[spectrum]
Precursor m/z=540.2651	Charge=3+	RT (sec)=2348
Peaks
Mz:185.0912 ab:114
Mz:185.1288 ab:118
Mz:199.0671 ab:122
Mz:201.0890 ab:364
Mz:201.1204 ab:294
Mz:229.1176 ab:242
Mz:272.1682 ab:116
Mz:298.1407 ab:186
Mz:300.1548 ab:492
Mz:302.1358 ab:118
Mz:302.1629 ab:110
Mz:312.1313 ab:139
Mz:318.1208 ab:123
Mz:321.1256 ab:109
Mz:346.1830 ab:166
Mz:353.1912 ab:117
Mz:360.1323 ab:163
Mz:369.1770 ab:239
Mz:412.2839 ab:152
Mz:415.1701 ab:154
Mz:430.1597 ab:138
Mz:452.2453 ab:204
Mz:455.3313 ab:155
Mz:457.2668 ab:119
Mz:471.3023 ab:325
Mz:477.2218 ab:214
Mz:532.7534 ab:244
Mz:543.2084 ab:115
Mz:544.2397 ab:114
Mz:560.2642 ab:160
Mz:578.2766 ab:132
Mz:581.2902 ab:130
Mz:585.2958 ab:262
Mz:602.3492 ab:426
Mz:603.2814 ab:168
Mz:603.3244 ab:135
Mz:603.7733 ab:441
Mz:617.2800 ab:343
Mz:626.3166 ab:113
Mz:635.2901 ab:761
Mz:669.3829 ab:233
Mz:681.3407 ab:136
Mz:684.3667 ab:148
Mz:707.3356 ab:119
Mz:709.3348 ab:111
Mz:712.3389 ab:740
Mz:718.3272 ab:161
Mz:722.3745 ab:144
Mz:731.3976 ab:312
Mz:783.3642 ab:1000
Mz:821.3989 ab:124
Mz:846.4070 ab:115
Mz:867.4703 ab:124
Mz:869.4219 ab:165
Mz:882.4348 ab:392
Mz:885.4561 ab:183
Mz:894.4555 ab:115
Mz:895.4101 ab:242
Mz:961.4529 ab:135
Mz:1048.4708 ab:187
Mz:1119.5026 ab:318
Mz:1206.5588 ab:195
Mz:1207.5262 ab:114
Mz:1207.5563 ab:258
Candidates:
1. ALDISASDDEMARPK (confidence 0.90)
PTMs: none
Formula: C66H111N19O26S
Calculated mass: 1617.7668 Da
Bonds covered: 10 of 14
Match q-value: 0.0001
Assigned peaks: y4 471.3023, y5 602.3492, y6 731.3976, y7 846.4070, y8 961.4529, y9 1048.4708, y10 1119.5026, y10 2+ 560.2642, y11 1206.5588, y11 2+ 603.7733, b2 185.1288, b3 300.1548, y11 isotope 1207.5563

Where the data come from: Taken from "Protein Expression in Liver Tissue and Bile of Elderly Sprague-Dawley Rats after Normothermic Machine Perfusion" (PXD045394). The specimen is from Rattus norvegicus. The study asks how donor age affects liver graft quality during normothermic ex vivo machine perfusion. Livers from 3- and 12-month-old rats were either perfused for 6 hours at 37 °C or kept in static cold storage as reference (6 per group). Liver tissue and bile after perfusion were analysed by label-free proteomics. Experimental condition: strain: Sprague-Dawley; material: liver tissue. Digestion was done with trypsin. Measurements were performed with impact II as the instrument.